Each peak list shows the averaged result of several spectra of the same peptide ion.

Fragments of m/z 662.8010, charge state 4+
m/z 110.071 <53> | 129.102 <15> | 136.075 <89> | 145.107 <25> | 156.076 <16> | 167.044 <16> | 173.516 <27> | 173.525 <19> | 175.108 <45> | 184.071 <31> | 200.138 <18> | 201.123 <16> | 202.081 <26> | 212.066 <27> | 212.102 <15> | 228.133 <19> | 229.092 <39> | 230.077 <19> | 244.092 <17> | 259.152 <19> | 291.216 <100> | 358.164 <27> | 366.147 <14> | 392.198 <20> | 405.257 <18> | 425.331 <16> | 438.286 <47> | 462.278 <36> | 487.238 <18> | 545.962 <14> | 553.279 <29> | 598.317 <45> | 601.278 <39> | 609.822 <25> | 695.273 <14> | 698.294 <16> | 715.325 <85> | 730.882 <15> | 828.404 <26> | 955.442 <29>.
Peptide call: [iTRAQ4plex]-NNNNNISNC[Carbamidomethyl]NNYINNEC[Carbamidomethyl]FK[iTRAQ4plex]
ID confidence: 99%
Molecular formula: C102[13C]6H166N34[15N]2O38S2
Share of listed intensity explained: 59%
Cleavages seen: 9 of 18
Order not shown by the fragments: S7-I13, N14-E16
Peak identities:
136.075  imm Y
145.107  intact tag
184.071  internal SN-H2O
200.138  internal NI-CO
201.123  internal IS
202.081  internal SN
228.133  internal NI
229.092  internal NN
244.092  internal NE
259.152  b1
291.216  y1
438.286  y2
487.238  b3
598.317  y3
601.278  b4
698.294  b5-NH3
715.325  b5
828.404  b6
955.442  y6

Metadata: Taxonomy: Plasmodium falciparum. The fragments were produced by HCD.